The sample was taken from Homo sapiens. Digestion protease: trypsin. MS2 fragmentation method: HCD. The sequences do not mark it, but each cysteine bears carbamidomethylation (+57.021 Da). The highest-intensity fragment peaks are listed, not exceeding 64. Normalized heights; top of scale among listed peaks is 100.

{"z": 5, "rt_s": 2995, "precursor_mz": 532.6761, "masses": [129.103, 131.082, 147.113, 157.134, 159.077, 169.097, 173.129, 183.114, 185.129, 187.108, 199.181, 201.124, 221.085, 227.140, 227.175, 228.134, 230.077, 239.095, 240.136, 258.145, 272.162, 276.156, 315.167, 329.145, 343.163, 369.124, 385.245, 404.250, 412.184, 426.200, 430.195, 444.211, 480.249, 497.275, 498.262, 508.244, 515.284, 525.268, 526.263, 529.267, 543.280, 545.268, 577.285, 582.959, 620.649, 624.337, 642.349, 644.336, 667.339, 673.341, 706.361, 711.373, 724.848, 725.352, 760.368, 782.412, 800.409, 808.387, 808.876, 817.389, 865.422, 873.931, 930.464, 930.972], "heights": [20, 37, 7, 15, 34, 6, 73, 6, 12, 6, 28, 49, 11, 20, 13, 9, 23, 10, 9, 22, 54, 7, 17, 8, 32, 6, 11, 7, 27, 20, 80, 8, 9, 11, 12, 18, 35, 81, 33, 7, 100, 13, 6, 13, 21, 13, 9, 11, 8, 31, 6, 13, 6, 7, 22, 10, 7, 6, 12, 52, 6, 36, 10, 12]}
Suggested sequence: TVNDIVSALLNAEDEKREEEKEK
Estimated probability: 99%
Mods: none
Formula: C111H187N31O44
Monoisotopic mass: 2658.3348 Da
Precursor mass error: +3.5 ppm
Bond coverage: 14 of 22
Organism: Homo sapiens
Residues whose order the peaks leave open: T1-V2, E13-E20
Explained peaks: 129.103 is y1-18; 131.082 is internal SA-28; 147.113 is y1; 157.134 is internal AL-28; 159.077 is internal SA; 169.097 is internal VS-18; 173.129 is a2; 183.114 is b2-18; 185.129 is internal AL; 187.108 is internal VS; 199.181 is internal LL-28; 201.124 is b2; 227.175 is internal LL; 228.134 is internal LN; 230.077 is internal ND; 258.145 is y2-18; 272.162 is internal SAL; 276.156 is y2; 315.167 is b3; 329.145 is internal VND; 343.163 is internal NDI; 385.245 is internal SALL; 404.250 is y3; 412.184 is b4-18; 430.195 is b4; 515.284 is y4-18; 525.268 is b5-18; 529.267 is precursor-17(5+); 543.280 is b5; 545.268 is y13(3+); 582.959 is y14(3+); 620.649 is y15(3+); 624.337 is b6-18; 642.349 is b6; 644.336 is y16(3+); 673.341 is y17(3+); 706.361 is y18(3+); 711.373 is b7-18; 724.848 is y11(2+); 725.352 is y11(2+) M+1; 760.368 is y12(2+); 800.409 is b8; 808.387 is y13-18(2+); 808.876 is y13-17(2+); 817.389 is y13(2+); 865.422 is y14-17(2+); 873.931 is y14(2+); 930.464 is y15(2+); 930.972 is y15(2+) M+1